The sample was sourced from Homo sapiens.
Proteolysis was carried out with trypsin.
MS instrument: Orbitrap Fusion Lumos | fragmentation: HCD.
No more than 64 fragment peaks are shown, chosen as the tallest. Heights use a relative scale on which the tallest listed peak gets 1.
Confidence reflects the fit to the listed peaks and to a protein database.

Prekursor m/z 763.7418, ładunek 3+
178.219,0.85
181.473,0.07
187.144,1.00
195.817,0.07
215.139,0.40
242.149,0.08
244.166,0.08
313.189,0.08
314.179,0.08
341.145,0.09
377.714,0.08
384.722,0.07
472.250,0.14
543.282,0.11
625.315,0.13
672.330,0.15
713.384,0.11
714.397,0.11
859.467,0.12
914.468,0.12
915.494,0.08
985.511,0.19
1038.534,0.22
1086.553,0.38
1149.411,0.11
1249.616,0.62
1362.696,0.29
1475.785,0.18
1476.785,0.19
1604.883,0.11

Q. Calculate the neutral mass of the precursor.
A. The m/z less the proton mass (1.00728), all multiplied by 3, is 2288.204 Da.

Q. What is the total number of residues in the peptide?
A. It has 21 residues.

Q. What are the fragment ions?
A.
244.166	y2 +PK
472.250	y5 +GGN
543.282	y6 +A
672.330	y7 +E
914.468	y8 +K(+114.04)
985.511	y9 +A
1086.553	y10 +T
1249.616	y11 +Y
625.315	y11^2
1362.696	y12 +L
1475.785	y13 +L
215.139	b2 +TL
187.144	a2
242.149	internal LQ
313.189	internal ALQ
1476.785	y13 M+1

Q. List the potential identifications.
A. TLAESALQLLYTAK(+114.04)EAGGNPK, probability 99%

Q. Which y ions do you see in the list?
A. y2, y5, y6, y7, y8, y9, y10, y11, y12 and y13.

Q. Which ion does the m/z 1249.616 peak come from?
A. That's y11 at m/z 1249.616, in other words the last 11 residues (YTAKEAGGNPK), charge 1+.